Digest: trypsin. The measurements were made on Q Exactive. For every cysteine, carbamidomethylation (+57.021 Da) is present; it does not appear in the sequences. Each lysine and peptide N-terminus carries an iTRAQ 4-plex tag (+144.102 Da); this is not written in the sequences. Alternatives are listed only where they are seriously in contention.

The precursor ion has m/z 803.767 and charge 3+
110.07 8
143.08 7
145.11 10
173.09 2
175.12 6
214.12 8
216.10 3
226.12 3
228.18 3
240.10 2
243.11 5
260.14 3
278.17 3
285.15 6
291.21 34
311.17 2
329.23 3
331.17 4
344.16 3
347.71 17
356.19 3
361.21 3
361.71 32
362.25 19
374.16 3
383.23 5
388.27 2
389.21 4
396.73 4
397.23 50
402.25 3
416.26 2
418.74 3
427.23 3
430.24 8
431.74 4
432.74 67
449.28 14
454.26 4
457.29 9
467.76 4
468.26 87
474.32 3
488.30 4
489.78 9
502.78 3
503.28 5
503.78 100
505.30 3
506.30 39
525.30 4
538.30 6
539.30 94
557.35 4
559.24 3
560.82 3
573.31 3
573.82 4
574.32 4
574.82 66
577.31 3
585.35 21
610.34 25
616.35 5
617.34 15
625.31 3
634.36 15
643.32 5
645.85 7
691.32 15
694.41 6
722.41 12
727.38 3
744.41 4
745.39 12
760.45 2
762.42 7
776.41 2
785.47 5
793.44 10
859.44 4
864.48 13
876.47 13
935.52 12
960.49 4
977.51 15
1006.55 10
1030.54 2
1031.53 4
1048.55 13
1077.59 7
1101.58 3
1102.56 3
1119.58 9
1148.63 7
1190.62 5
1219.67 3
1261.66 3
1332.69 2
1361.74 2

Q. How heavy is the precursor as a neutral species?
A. The expression (m/z − 1.00728) × 3 evaluates to 2408.279 Da.

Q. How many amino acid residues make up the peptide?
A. Number of residues: 23.

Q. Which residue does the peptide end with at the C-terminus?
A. Lysine, i.e. K.

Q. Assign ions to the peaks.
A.
503.78	b9 2+
539.30	b10 2+
468.26	b8 2+
432.74	b7 2+
574.82	b11 2+
397.23	b6 2+
506.30	y4
291.21	y1
361.71	b5 2+
610.34	b12 2+
585.35	b4
362.25	y2
617.34	y5-NH3
977.51	y8
634.36	y5
449.28	y3
876.47	y7
864.48	b7
1048.55	y9
745.39	y6-NH3
935.52	b8
722.41	b5
1006.55	b9
793.44	b6
145.11	tag ion
457.29	b3
1119.58	y10
110.07	imm(H)
214.12	int AAA
143.08	int AA
1148.63	b11
1077.59	b10
762.42	y6
645.85	b13 2+
285.15	int AAAA
694.41	a5
616.35	y5-H2O
243.11	int NQ
1190.62	y11
1031.53	y9-NH3
859.44	y7-NH3
960.49	y8-NH3
557.35	a4
488.30	y4-H2O
744.41	y6-H2O
329.23	b2
1102.56	y10-NH3
344.16	int TNQ
1219.67	b12
1261.66	y12
216.10	int TN
1101.58	y10-H2O
173.09	int AT
1030.54	y9-H2O
1332.69	y13
1361.74	b14
776.41	b6-NH3

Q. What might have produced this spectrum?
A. LAQQHAAAAAAAAAATNQQGSAK (confidence 99%)

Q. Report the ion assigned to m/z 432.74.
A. The peak at m/z 432.74 comes from b7 2+, that is, the first 7 residues (LAQQHAA), charge 2+.